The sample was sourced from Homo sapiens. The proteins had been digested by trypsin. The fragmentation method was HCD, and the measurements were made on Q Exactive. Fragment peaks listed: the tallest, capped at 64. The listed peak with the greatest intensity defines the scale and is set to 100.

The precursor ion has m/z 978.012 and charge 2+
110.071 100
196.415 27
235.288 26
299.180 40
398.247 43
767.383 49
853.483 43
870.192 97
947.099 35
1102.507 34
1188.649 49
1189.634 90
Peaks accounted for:
y3: 299.18
y4: 398.25
y9: 853.48
y12: 1188.65
b7: 767.38
imm H: 110.07
Best hit: ATSLAWHPTHPSTVAVGSK(+8.01) - about even